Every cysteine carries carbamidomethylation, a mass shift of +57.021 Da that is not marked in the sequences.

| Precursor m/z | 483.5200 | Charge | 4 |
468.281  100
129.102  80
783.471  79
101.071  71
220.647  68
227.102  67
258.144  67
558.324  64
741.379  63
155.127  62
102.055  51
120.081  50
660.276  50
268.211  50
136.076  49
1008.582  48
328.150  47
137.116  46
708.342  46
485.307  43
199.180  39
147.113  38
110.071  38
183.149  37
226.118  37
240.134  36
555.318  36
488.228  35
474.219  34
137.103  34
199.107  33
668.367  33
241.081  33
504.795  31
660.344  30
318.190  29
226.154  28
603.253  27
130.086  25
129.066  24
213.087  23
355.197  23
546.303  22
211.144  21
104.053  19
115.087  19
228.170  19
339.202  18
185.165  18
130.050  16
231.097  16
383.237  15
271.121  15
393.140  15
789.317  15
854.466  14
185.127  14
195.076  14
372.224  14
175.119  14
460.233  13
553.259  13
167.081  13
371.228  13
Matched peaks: 101.071 -> Imm-Q, 102.055 -> Imm-E, 129.102 -> y1-H2O, 130.086 -> y1-NH3, 147.113 -> y1, 240.134 -> b2-H2O, 258.144 -> b2, 328.150 -> PET internal, 339.202 -> PIQ internal, 355.197 -> b3, 383.237 -> y7-H2O++, 468.281 -> b4, 504.795 -> y9++, 553.259 -> PETPQ internal, 555.318 -> y10++, 558.324 -> y5, 668.367 -> y12++, 783.471 -> y7, 1008.582 -> y9
Putative peptide: KEPIQPETPQPKPSVQK
How sure: firm, 99%
Modifications: none; Calculated monoisotopic mass: 1930.0524 Da; Precursor error: -0.8 ppm; Intensity explained: 39%; Taxon: Homo sapiens

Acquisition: Origin (species): Homo sapiens. Conditions of this sample: strain: HEK293; material: cells; extract: total proteome; method: SILAC labelling; fraction: 06. Digestion of the proteins employed trypsin. Fragmentation mode: HCD.